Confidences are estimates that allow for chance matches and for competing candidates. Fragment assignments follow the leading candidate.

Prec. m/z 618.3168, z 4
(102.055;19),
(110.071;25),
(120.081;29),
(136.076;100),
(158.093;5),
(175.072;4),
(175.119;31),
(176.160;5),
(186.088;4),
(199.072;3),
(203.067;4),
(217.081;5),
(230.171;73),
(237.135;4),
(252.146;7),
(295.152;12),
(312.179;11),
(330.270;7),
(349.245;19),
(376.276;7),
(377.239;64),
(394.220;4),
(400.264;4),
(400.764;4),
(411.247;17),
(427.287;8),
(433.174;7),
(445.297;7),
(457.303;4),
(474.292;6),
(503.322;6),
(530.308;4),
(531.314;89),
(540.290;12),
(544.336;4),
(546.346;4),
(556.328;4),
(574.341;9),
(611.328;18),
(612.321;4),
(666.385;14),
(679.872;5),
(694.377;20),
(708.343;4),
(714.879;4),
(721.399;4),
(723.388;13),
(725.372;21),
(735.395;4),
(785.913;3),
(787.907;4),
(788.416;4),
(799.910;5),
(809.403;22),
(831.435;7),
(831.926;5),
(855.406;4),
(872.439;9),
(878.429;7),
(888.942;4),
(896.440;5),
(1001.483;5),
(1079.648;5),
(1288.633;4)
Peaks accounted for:
175.119,y1+ +R
312.179,y2+ +H
411.247,y3+ +V
540.290,y4+ +E
611.328,y5+ +A
725.372,y6+ +N
872.439,y7+ +F
1001.483,y8+ +E
679.872,y9++ +K(+229.16)
723.388,y10++ +S
787.907,y11++ +E
831.435,y12++ +S
888.942,y13++ +D
377.239,b1+ +(+229.16)-F
474.292,b2+ +P
531.314,b3+ +G
694.377,b4+ +Y
809.403,b5+ +D
896.440,b6+ +S
735.395,b9++ +ESK(+229.16)
799.910,b10++ +E
158.093,y1-NH3+
295.152,y2-NH3+
394.220,y3-NH3+
708.343,y6-NH3+
855.406,y7-NH3+
714.879,y10-NH3++
878.429,b6-H2O+
349.245,a1+
503.322,a3+
666.385,a4+
175.072,int DS-CO
186.088,int NA
199.072,int SE-H2O
203.067,int DS
217.081,int SE
237.135,int VH
427.287,int SK(+229.16)-H2O
433.174,int PGYD
445.297,int SK(+229.16)
556.328,int ESK(+229.16)-H2O
574.341,int ESK(+229.16)
102.055,E immonium
110.071,H immonium
120.081,F immonium
136.076,Y immonium
230.171,whole tag
788.416,y11++ M+1
Putative IDs:
  (+229.16)-FPGYDSESK(+229.16)EFNAEVHR (0.99)
Mods: a TMT 6/10/11-plex tag on the N-terminus and a TMT 6/10/11-plex tag on K9; Calculated monoisotopic mass: 2469.2330 Da; Precursor mass error: +2.0 ppm; Matched intensity: 91%; Source protein: Large ribosomal subunit protein uL18 (Rpl5, P47962); Location: 180-196; Protein's organism: Mus musculus; Neutral mass: 2469.238 Da; Stretches of unproven order: none

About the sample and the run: Source organism: Mus musculus. The sample: strain: C3H/10T1/2; material: cell lysate; extract: 4xS1m aptamer RNA pulldown, RNase A eluate. The proteins had been digested by trypsin. Mass spectrometer: LTQ Orbitrap Elite. Fragmentation method: HCD.